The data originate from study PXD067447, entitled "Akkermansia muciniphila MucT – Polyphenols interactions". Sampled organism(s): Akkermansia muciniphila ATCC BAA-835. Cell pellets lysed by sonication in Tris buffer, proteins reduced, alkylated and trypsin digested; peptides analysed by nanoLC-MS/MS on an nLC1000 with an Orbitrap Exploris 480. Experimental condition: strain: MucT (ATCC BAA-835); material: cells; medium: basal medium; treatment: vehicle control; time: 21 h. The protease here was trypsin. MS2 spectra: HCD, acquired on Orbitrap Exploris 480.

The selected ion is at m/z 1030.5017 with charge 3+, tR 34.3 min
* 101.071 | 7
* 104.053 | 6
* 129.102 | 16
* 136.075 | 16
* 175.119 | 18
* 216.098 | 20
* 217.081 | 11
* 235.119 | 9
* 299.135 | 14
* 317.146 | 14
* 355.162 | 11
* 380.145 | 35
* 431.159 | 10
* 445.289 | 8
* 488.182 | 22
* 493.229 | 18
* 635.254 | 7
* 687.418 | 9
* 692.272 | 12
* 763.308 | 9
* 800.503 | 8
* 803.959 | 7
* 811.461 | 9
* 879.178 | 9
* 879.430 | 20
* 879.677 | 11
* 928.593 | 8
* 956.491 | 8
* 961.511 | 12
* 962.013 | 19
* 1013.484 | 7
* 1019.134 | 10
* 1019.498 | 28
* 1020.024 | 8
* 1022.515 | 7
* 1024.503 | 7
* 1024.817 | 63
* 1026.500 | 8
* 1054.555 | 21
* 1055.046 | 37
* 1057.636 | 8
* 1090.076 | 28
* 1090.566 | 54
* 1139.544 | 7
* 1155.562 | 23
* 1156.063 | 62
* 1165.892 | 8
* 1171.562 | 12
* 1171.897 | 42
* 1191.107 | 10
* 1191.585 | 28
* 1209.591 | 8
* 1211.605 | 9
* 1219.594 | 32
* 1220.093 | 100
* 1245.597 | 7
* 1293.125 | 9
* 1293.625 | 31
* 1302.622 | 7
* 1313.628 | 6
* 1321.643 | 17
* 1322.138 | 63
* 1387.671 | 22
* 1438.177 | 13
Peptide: QSTMGFGAMAADNADYAAMKEKILEAARK (confidence 99%)
Chemical formula: C131H213N37O43S3
Calculated monoisotopic mass: 3088.4780 Da
Mass error: +1.7 ppm
Protein match: ATPase AAA-2 domain protein (Amuc_0059, B2ULB6)
Organism: Akkermansia muciniphila
Neutral mass: 3088.483 Da
Residues the ladder does not order: Q1-S2, A11-D12, N13-D15, Y16-K20, L24-E25, A26-K29
Interpreted peaks: y4+ 445.289, y6+ 687.418, y7+ 800.503, y8+ 928.593, y9+ 1057.636, y14++ 811.461, y17++ 961.511, y19++ 1054.555, y20++ 1090.076, y21++ 1155.562, y22++ 1191.107, y23++ 1219.594, y24++ 1293.125, y25++ 1321.643, b2+ 216.098, b3+ 317.146, y1-H2O+ 129.102, b3-H2O+ 299.135, b4-NH3+ 431.159, b5-NH3+ 488.182, b6-NH3+ 635.254, b7-NH3+ 692.272, b8-NH3+ 763.308, a1+ 101.071, prec-H2O+++ 1024.503, prec-NH3+++ 1024.817, M immonium 104.053, Y immonium 136.075, y17++ 13C 962.013, y21++ 13C 1156.063